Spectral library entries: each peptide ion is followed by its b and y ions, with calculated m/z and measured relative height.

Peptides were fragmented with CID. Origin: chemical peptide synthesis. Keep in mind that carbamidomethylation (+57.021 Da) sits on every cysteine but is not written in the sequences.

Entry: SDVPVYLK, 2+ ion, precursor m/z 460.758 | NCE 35
  147.113,"2" y1+
  203.066,"11" b2+
  260.197,"2" y2+
  302.135,"31" b3+
  310.194,"2" y5++
  359.729,"15" y6++
  423.260,"2" y3+
  498.256,"1" b5+
  522.329,"2" y4+
  619.381,"100" y5+
  661.319,"2" b6+
  718.450,"28" y6+
  774.403,"3" b7+

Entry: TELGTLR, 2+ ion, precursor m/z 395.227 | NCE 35
  231.098,"65" b2+
  280.182,"1" y5++
  288.203,"2" y2+
  344.182,"16" b3+
  389.251,"4" y3+
  446.272,"32" y4+
  559.356,"100" y5+

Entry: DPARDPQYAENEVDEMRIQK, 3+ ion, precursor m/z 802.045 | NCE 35
  402.723,"25" y6++
  440.225,"37" b4+
  555.252,"25" b5+
  631.314,"37" y10++
  675.397,"25" y5+
  693.800,"37" b12++
  695.835,"12" y11++
  731.354,"25" y12++
  743.334,"12" b13++
  780.363,"37" b7+
  919.467,"50" y7+
  925.441,"100" y15++
  943.427,"25" b8+
  1008.939,"25" b17++
  1014.464,"25" b9+
  1018.535,"37" y8+
  1065.481,"25" b18++
  1129.511,"37" b19++
  1143.506,"12" b10+

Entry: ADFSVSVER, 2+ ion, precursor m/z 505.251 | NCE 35
  175.119,"5" y1+
  187.071,"6" b2+
  304.162,"11" y2+
  334.140,"11" b3+
  338.685,"2" y6++
  403.230,"33" y3+
  412.219,"39" y7++
  421.172,"12" b4+
  469.733,"5" y8++
  490.262,"100" y4+
  520.240,"34" b5+
  589.330,"39" y5+
  607.272,"7" b6+
  676.362,"36" y6+
  706.341,"4" b7+
  823.431,"24" y7+
  835.383,"3" b8+

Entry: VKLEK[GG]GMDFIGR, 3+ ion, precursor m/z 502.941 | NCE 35
  173.116,"4" y3++
  175.119,"3" y1+
  228.171,"15" b2+
  232.140,"18" y2+
  235.652,"4" b4++
  246.650,"5" y4++
  304.164,"5" y5++
  341.255,"5" b3+
  345.224,"43" y3+
  356.721,"15" b5++
  369.684,"6" y6++
  385.232,"7" b6++
  398.195,"3" y7++
  450.752,"43" b7++
  470.297,"25" b4+
  492.293,"53" y4+
  508.266,"3" b8++
  519.263,"20" y8++
  581.800,"19" b9++
  583.785,"10" y9++
  607.320,"100" y5+
  638.342,"20" b10++
  640.327,"62" y10++
  666.853,"2" b11++
  704.374,"11" y11++
  712.435,"11" b5+
  738.360,"10" y6+
  769.457,"8" b6+
  795.382,"19" y7+
  900.497,"7" b7+
  1015.524,"2" b8+